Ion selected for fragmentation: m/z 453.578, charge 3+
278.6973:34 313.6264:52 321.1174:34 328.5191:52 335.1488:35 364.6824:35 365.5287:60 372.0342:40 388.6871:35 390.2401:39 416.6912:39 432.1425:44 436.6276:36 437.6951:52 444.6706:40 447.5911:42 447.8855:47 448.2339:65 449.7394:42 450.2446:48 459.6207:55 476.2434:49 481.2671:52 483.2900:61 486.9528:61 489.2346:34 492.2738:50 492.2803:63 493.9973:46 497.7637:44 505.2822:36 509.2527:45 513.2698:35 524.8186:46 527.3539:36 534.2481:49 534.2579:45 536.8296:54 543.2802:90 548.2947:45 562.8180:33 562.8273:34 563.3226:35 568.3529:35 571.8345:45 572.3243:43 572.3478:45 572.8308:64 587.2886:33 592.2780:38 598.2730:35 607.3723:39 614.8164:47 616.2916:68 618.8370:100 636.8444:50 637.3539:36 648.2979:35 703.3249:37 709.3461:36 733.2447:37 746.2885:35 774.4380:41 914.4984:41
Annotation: y_5 at 527.35 | y_10^2 at 571.83 | b_6 at 703.32 | b_7^2 at 416.69 | b_9^2 at 509.25 | y_10-H2O^2 at 562.82 | y_10-NH3^2 at 563.32
Proposed peptide: SEDKDKEGKPLL
Chance of being right: 90%
Competing matches: nothing close
Formula: C58H99N15O22 | Theoretical neutral mass: 1357.7089 Da | Matched intensity: 9% | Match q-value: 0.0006 | From protein: Elongation factor 2 (Eef2, P58252)

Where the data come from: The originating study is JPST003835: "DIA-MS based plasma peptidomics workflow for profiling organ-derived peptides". Taxonomy: Mus musculus. Endogenous peptide extraction from mouse plasma (6 µL equivalent) and organs (400 µg equivalent); timsTOF HT LC-MS with DDA and DIA acquisition; some liver DDA runs compare precursor charge ranges 1-5 and 2-5. Recorded for this sample: material: pancreas; extract: endogenous peptide extract. Which protease was used? None; the peptides were measured undigested. The data come from timsTOF HT.